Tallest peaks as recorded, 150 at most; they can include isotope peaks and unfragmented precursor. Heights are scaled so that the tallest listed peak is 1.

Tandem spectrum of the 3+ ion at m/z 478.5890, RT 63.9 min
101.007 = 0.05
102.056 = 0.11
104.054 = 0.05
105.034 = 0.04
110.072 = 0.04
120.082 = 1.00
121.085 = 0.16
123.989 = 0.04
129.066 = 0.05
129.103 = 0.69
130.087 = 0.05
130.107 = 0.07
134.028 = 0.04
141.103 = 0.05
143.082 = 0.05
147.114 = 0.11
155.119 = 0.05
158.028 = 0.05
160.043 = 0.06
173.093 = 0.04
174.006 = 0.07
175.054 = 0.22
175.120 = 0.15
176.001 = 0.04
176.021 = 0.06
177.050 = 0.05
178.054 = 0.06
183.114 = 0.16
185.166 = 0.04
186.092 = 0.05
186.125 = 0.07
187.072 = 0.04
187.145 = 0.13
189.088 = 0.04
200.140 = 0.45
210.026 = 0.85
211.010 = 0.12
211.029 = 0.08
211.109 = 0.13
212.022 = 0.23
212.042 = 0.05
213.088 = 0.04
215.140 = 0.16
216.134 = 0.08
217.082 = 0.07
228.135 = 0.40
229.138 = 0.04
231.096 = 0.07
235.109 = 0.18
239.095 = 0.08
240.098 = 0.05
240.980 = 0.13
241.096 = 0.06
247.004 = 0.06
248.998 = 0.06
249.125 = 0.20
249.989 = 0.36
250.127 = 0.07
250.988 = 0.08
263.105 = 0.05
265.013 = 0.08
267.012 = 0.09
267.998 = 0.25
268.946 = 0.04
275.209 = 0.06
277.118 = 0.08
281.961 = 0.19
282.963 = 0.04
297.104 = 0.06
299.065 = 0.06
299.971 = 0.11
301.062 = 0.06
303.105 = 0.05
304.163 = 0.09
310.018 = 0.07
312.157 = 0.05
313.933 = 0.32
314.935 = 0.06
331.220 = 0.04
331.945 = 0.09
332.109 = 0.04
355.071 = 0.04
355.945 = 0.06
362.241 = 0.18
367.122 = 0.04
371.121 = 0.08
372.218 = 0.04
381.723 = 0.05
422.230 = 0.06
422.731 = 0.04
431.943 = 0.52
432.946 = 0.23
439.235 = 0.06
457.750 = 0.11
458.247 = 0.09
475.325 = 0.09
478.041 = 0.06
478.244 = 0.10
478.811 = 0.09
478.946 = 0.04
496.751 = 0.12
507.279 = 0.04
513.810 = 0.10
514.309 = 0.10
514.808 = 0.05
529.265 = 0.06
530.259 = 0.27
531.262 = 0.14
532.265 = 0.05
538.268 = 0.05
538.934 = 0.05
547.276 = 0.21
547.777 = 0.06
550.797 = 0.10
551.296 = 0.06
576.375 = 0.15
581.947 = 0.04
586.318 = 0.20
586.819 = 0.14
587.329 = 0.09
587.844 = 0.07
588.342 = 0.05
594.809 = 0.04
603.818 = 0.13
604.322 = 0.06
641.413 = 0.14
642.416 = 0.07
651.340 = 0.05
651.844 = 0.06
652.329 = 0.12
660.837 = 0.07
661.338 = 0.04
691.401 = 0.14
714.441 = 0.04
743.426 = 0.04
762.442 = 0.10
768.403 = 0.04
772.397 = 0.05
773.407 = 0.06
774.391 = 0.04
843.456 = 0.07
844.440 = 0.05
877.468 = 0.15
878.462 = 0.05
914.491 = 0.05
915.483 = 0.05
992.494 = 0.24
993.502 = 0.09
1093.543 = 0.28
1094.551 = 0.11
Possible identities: {"INLTDDADTISKK": "very strong, 99%"}
Chemical formula: C60H104N16O24; Calculated monoisotopic mass: 1432.7409 Da; Mass error: +2.9 ppm; Backbone bonds with an ion: 12 of 12; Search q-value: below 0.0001; Neutral mass: 1432.745 Da; Order taken from the database: none
Identified fragments: 129.103 = y1-H2O | 200.140 = a2 | 228.135 = b2 | 1093.543 = y10 | 992.494 = y9 | 547.276 = y10^2+ | 362.241 = y3 | 576.375 = y5 | 877.468 = y8 | 691.401 = y6 | 211.109 = b2-NH3 | 603.818 = y11^2+ | 652.329 = y12-NH3^2+ | 496.751 = y9^2+ | 147.114 = y1 | 1094.551 = y10 isotope | 762.442 = y7 | 993.502 = y9 isotope | 475.325 = y4 | 660.837 = y12^2+ | 130.107 = y1-H2O isotope | 547.777 = y10^2+ isotope | 439.235 = y8^2+ | 275.209 = y2 | 604.322 = y11^2+ isotope | 130.087 = y1-NH3 | 381.723 = y7^2+ | 538.268 = y10-H2O^2+ | 332.109 = internal TDD | 661.338 = y12^2+ isotope | 229.138 = b2 isotope | 594.809 = y11-H2O^2+

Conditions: Digestion enzyme: trypsin. The measurements were made on Q Exactive.